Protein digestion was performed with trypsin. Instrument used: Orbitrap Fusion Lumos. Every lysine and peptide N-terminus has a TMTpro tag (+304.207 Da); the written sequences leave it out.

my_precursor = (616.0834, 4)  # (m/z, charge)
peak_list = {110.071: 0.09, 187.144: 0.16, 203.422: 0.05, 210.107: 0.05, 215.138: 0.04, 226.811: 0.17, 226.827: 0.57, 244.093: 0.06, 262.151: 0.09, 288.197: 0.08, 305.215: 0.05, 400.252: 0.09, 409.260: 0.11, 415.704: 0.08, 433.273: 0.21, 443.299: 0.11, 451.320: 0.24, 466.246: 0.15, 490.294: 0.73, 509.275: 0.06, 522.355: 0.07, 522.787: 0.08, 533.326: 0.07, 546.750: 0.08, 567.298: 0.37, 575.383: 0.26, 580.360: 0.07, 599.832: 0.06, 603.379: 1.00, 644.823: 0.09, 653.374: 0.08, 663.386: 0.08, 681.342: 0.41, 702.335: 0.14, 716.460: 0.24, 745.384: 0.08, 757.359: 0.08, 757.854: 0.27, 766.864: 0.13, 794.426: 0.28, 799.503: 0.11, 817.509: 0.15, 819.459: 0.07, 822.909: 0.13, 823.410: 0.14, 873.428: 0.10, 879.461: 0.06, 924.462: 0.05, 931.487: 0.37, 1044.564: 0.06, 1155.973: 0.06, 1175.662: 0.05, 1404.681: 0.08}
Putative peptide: QGLITLQDDELHINPAHSR
P(correct): 0.99
PTMs: only the fixed ones; Monoisotopic mass: 2460.3046 Da; Precursor error: -0.0 ppm; Explained intensity: 69%; Backbone bonds with an ion: 13 of 18; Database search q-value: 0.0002; Observed mass: 2460.304 Da; Residues whose order the peaks leave open: L6-Q7, D9-E10, P15-H17, S18-R19
Peak labels: 262.151 (y2), 567.298 (y5), 681.342 (y6), 794.426 (y7), 931.487 (y8), 466.246 (y8++), 1044.564 (y9), 522.787 (y9++), 644.823 (y11++), 702.335 (y12++), 822.909 (y14++), 873.428 (y15++), 433.273 (b1), 490.294 (b2), 603.379 (b3), 716.460 (b4), 817.509 (b5), 757.359 (y13-H2O++), 757.854 (y13-NH3++), 799.503 (b5-H2O), 575.383 (a3), 187.144 (int IT-CO), 215.138 (int IT), 244.093 (int QD), 110.071 (H immonium), 305.215 (tag ion), 823.410 (y14++ M+1)